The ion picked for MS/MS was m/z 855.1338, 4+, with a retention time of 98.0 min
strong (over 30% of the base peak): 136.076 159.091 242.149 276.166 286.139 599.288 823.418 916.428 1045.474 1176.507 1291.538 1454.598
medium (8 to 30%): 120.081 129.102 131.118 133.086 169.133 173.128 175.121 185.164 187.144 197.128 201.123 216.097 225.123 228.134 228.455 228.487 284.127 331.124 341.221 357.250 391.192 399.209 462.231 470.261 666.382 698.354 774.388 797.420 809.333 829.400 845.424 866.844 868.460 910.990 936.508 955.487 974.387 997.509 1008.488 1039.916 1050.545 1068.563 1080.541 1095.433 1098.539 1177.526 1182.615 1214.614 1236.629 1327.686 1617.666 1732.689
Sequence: LQIDPVMAETLQMSQDYYDMESMVHADTR
Probability correct: 99%
Modifications: none; Chemical formula: C144H225N37O51S4; Calculated mass: 3416.5033 Da; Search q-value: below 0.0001; Measured neutral mass: 3416.506 Da
Interpreted peaks: y2 276.166 | b2 242.149 | y5 599.288 | Imm-Y 136.076 | y11 1291.538 | y8 916.428 | y10 1176.507 | y9 1045.474 | y12 1454.598 | b6 666.382 | b7 797.420 | y4 462.231 | y6 698.354 | b10-H2O 1080.541 | y18-NH3++ 1095.433 | y16++ 974.387 | internal SQD 331.124 | internal PV 197.128 | b4 470.261 | b2-NH3 225.123 | b8 868.460 | y17++ 1039.916 | y14++ 866.844 | y7 829.400 | internal PV-CO 169.133 | y13 1617.666 | y1 175.121 | internal SQ 216.097 | y3 391.192 | b10 1098.539 | b9 997.509 | y14 1732.689 | y13++ 809.333
Probably co-isolated: DNEVRELVTGTLWNLSSYEPLK, 3+, precursor 855.11. Ions: y3 357.250 | y7 823.418 | b8 955.487 | y9 1050.545 | y10 1236.629 | b12 1327.686

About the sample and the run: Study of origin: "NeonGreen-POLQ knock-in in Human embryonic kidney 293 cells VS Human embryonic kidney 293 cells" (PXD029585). This one is from Homo sapiens. Conditions of this sample: strain: HEK-293T; material: nuclear extract; extract: mNeonGreen-Trap immunoprecipitation. Cleaved with trypsin. Precursors were fragmented using HCD; instrument: Orbitrap Exploris 480.